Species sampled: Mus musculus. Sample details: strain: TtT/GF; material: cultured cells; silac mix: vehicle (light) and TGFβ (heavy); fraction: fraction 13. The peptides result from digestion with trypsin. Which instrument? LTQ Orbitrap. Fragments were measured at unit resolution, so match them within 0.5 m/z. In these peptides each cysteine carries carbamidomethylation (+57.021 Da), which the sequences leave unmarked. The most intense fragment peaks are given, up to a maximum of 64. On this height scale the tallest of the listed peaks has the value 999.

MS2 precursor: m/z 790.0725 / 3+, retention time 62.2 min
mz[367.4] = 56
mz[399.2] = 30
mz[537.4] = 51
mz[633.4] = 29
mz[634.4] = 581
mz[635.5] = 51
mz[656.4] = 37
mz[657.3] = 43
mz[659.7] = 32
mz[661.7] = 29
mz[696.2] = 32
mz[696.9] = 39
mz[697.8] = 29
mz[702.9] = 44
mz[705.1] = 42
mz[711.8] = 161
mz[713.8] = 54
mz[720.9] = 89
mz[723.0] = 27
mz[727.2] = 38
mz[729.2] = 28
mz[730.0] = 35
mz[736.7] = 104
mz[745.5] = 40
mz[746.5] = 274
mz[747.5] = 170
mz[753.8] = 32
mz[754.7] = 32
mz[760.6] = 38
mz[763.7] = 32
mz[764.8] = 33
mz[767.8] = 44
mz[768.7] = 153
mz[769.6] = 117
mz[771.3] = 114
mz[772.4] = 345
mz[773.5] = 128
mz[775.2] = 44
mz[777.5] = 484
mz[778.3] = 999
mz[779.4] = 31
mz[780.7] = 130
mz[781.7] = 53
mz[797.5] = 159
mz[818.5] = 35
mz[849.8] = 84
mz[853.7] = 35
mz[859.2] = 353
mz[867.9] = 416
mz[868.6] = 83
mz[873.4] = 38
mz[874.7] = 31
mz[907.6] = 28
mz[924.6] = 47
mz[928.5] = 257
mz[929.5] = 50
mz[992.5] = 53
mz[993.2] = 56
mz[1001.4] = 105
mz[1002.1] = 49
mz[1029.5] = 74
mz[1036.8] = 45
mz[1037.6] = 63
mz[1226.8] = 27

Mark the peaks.
y3 367.4, y7++ 399.2, y5 537.4, y6 634.4, y6 iso1 635.5, b14++ 720.9, y14++ 723.0, y15++ 772.4, b15-H2O++ 777.5, y7 797.5, b16-H2O++ 859.2, b16++ 867.9, b8 924.6, y8 928.5, y8 iso1 929.5, b19++ 1001.4, y9 1029.5, b9 1037.6

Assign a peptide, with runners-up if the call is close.
1) K[+6.0201]DLYANNVLSGGTTMYPGIADR[+6.0201] - near certain

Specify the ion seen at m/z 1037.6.
m/z 1037.6, ion b9, the first 9 residues (KDLYANNVL), charge 1+.

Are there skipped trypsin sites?
It has none.

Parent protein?
Actin, aortic smooth muscle (Acta2, P62737), residues 293 to 314 (not unique: other genes encoding it, 3).